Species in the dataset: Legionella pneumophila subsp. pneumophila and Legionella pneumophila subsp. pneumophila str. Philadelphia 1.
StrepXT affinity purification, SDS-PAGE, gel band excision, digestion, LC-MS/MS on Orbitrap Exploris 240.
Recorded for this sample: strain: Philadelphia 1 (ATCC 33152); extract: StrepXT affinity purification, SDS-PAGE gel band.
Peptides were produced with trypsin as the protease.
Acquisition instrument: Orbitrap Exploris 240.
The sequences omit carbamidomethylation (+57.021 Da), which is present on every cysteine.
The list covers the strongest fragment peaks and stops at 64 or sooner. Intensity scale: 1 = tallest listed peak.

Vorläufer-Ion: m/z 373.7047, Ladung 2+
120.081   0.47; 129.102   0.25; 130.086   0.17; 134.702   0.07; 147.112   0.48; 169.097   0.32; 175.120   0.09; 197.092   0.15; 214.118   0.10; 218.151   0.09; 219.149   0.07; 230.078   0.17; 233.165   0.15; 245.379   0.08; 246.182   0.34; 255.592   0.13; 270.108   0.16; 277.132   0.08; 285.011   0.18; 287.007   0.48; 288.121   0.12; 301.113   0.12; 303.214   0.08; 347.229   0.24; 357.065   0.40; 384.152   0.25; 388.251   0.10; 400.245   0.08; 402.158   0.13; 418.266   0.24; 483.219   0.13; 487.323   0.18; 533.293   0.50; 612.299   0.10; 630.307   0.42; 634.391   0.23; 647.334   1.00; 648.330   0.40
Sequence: VNDATVK 99%
Molecular formula: C31H55N9O12
Precursor mass error: -2.9 ppm
Intensity explained: 52%
Cleavages seen: 6 of 6
Organism: Legionella pneumophila
Assignments: y1 = 147.11, y2 = 246.18, y3 = 347.23, y4 = 418.27, y5 = 533.29, y6 = 647.33, b2 = 214.12, y1-H2O = 129.10, y1-NH3 = 130.09, y6-NH3 = 630.31, b2-NH3 = 197.09, b5-H2O = 483.22, int ND = 230.08, int DAT-H2O = 270.11, int DAT = 288.12, int NDA = 301.11